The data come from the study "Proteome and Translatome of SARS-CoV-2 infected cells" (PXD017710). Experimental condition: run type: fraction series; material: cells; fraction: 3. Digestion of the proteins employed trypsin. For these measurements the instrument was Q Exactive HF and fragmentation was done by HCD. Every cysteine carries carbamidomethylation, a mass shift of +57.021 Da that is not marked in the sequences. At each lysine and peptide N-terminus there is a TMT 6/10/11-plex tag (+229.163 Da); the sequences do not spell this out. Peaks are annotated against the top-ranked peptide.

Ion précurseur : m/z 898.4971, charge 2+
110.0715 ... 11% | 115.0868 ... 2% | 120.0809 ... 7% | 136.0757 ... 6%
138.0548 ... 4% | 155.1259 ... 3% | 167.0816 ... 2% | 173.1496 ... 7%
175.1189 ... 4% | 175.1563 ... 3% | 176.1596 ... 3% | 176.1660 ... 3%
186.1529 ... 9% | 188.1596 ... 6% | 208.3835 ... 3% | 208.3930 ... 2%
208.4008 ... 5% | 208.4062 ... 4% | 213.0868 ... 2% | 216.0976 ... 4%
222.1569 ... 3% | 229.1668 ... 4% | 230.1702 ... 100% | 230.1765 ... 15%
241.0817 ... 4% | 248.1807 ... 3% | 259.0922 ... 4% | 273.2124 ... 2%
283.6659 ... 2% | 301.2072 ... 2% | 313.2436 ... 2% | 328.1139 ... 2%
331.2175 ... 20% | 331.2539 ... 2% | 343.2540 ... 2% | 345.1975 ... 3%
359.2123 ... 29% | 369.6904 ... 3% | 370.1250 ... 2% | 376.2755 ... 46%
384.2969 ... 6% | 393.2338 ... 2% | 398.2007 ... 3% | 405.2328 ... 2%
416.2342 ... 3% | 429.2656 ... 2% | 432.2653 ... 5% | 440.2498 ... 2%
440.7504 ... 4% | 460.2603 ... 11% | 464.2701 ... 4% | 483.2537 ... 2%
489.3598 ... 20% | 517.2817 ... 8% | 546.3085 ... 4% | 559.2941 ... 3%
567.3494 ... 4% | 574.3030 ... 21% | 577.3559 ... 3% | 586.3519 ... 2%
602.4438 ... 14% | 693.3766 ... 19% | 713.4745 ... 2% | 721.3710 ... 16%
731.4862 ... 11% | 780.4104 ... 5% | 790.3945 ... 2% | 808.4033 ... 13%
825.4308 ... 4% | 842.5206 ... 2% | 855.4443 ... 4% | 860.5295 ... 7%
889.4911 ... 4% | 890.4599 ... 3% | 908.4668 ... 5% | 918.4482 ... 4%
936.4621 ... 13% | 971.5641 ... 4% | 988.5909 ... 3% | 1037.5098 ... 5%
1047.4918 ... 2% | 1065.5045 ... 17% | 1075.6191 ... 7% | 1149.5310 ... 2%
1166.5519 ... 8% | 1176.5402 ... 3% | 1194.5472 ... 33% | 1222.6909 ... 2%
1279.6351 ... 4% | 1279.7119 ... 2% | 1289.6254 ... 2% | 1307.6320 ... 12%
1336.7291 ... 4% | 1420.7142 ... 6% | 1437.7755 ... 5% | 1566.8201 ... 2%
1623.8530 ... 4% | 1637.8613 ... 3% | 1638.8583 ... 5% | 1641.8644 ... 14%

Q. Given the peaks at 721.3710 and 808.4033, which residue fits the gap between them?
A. Observed difference: 87.0323. Matching residue: serine (S). Residue mass: 87.0320.

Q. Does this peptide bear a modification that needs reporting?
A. No, there is none to report.

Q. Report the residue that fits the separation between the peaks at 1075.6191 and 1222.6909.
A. Observed 147.0718, residue mass 147.0684, matched to phenylalanine (F).

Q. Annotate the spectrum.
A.
376.2755: y1 +K
489.3598: y2 +L
602.4438: y3 +L
731.4862: y4 +E
860.5295: y5 +E
988.5909: y6 +Q
1075.6191: y7 +S
1222.6909: y8 +F
1279.7119: y9 +G
1336.7291: y10 +G
1437.7755: y11 +T
359.2123: b1 +E
460.2603: b2 +T
517.2817: b3 +G
574.3030: b4 +G
721.3710: b5 +F
808.4033: b6 +S
936.4621: b7 +Q
1065.5045: b8 +E
1194.5472: b9 +E
1307.6320: b10 +L
1420.7142: b11 +L
713.4745: y4-H2O
842.5206: y5-H2O
971.5641: y6-NH3
790.3945: b6-H2O
918.4482: b7-H2O
1047.4918: b8-H2O
1176.5402: b9-H2O
1289.6254: b10-H2O
331.2175: a1
432.2653: a2
546.3085: a4
693.3766: a5
780.4104: a6
908.4668: a7
1037.5098: a8
1166.5519: a9
1279.6351: a10
889.4911: parent-H2O++
216.0976: internal SQ
241.0817: internal EE-H2O
259.0922: internal EE
120.0809: F immonium
230.1702: cleaved tag

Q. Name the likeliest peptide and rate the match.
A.
#1 ETGGFSQEELLK (near certain)